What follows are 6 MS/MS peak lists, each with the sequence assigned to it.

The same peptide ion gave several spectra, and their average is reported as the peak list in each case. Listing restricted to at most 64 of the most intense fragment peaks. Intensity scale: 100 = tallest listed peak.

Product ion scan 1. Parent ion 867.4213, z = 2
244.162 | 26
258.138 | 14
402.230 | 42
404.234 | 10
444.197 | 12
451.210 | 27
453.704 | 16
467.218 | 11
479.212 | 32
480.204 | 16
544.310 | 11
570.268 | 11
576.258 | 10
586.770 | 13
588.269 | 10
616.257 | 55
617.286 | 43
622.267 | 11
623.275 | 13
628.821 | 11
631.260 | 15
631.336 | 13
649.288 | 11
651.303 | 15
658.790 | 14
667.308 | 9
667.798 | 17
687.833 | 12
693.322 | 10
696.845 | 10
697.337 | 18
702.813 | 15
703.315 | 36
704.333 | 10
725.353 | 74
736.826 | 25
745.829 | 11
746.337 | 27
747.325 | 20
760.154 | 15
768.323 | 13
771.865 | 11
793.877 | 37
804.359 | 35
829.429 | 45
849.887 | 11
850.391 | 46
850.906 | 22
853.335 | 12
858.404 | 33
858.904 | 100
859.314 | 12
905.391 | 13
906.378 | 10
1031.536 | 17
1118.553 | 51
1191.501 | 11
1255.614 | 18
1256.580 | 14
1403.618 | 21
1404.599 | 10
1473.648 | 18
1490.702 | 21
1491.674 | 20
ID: FHGHHSTTPTSAAASPK
Probability correct: 99%
Fragment matches: 244.162 -> y2; 402.230 -> y4; 444.197 -> b8-H2O++; 451.210 -> a4; 479.212 -> b4; 544.310 -> y6; 586.770 -> b11-H2O++; 588.269 -> a5; 616.257 -> b5; 622.267 -> b12-H2O++; 631.336 -> y7; 687.833 -> y14-H2O++; 693.322 -> b14-H2O++; 696.845 -> y14++; 703.315 -> b6; 725.353 -> y15++; 736.826 -> b15-H2O++; 745.829 -> b15++; 793.877 -> y16++; 804.359 -> b7; 829.429 -> y9; 858.404 -> prec-H2O++; 858.904 -> prec-NH3++; 905.391 -> b8; 1031.536 -> y11; 1118.553 -> y12; 1255.614 -> y13; 1403.618 -> b14; 1404.599 -> b14 iso1; 1490.702 -> b15

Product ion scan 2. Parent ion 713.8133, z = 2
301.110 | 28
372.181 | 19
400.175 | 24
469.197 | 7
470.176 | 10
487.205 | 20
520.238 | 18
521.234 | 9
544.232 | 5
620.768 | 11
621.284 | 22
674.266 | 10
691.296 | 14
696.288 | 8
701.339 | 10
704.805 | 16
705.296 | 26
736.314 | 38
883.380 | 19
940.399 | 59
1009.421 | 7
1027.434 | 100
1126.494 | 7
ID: GENVSGFDTGNSSR
Probability correct: 99%
Fragment matches: 301.110 -> b3; 372.181 -> a4; 400.175 -> b4; 469.197 -> b5-H2O; 470.176 -> b5-NH3; 487.205 -> b5; 520.238 -> y5; 521.234 -> y5 iso1; 544.232 -> b6; 620.768 -> y12++; 621.284 -> y6; 674.266 -> b7-NH3; 691.296 -> b7; 704.805 -> prec-H2O++; 705.296 -> prec-NH3++; 736.314 -> y7; 883.380 -> y8; 940.399 -> y9; 1009.421 -> y10-H2O; 1027.434 -> y10; 1126.494 -> y11

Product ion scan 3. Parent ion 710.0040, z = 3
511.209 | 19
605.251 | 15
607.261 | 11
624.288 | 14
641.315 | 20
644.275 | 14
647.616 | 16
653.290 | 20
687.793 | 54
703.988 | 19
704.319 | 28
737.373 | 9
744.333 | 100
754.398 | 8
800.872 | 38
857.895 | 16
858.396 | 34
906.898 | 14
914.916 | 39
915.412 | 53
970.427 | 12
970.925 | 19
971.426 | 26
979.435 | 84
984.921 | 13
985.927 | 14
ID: GIENNILSSSNHEKPDMDK
Probability correct: 90%
Fragment matches: 511.209 -> b5-NH3; 605.251 -> y5; 624.288 -> b6-NH3; 641.315 -> b6; 644.275 -> y11++; 653.290 -> y17+++; 687.793 -> y12++; 703.988 -> prec-H2O+++; 704.319 -> prec-NH3+++; 737.373 -> b7-NH3; 744.333 -> y13++; 754.398 -> b7; 800.872 -> y14++; 857.895 -> y15++; 914.916 -> y16++; 915.412 -> y16++ iso1; 970.427 -> y17-H2O++; 970.925 -> y17-NH3++; 971.426 -> y17-NH3++ iso1; 979.435 -> y17++

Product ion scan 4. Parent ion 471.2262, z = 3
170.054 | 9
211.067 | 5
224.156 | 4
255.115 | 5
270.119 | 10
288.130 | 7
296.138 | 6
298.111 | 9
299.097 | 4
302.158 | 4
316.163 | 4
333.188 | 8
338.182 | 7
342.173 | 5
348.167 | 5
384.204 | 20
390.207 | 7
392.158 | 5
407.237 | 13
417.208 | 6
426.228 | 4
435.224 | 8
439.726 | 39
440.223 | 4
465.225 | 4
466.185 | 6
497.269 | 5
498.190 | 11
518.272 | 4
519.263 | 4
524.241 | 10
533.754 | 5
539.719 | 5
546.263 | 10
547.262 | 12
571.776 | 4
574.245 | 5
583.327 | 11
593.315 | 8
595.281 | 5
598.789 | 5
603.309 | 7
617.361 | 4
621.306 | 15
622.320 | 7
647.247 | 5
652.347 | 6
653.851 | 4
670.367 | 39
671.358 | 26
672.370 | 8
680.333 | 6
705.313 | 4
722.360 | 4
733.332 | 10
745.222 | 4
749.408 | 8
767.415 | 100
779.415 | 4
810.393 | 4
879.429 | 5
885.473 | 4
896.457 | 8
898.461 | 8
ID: EAEWEPSLHWK
Probability correct: 99%
Fragment matches: 316.163 -> y2-NH3; 333.188 -> y2; 338.182 -> int. SLH; 384.204 -> y6++; 435.224 -> int. PSLH; 439.726 -> y7-H2O++; 440.223 -> y7-NH3++; 465.225 -> prec-H2O+++; 498.190 -> b4-H2O; 583.327 -> y4; 621.306 -> int. PSLHW; 622.320 -> int. PSLHW iso1; 652.347 -> y5-H2O; 670.367 -> y5; 749.408 -> y6-H2O; 767.415 -> y6; 879.429 -> y7-NH3; 896.457 -> y7

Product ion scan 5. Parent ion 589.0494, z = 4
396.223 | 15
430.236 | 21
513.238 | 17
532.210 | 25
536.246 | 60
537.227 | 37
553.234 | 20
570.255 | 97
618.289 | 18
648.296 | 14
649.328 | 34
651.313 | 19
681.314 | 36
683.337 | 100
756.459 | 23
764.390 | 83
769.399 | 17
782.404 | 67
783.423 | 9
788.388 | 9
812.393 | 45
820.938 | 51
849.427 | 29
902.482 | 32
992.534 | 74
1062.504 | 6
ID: EC(+57.02)IFYLGVNHQPLVLGDNHK
Probability correct: 90%
Fragment matches: 513.238 -> y4; 532.210 -> b4-H2O; 553.234 -> y5-NH3; 570.255 -> y5; 681.314 -> b11++; 683.337 -> y6; 764.390 -> y14++; 782.404 -> y7; 820.938 -> y15++; 902.482 -> y16++; 992.534 -> y9

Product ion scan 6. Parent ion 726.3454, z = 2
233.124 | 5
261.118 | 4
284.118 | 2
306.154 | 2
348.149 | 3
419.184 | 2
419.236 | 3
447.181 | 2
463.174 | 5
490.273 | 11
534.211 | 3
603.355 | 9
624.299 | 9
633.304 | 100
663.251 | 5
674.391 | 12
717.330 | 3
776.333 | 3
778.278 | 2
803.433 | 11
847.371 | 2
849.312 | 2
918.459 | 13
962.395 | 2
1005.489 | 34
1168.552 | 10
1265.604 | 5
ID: GEPYSDEAIALMR
Probability correct: 99%
Fragment matches: 233.124 -> int. PY-CO; 261.118 -> int. PY; 284.118 -> b3; 306.154 -> y2; 348.149 -> int. PYS; 419.184 -> a4; 419.236 -> y3; 447.181 -> b4; 463.174 -> int. PYSD; 490.273 -> y4; 534.211 -> b5; 603.355 -> y5; 624.299 -> y11-H2O++; 633.304 -> y11++; 663.251 -> int. PYSDEA; 674.391 -> y6; 717.330 -> prec-H2O++; 778.278 -> b7; 803.433 -> y7; 849.312 -> b8; 918.459 -> y8; 962.395 -> b9; 1005.489 -> y9; 1168.552 -> y10; 1265.604 -> y11

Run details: Species sampled: Zea mays. Fragmentation | CID.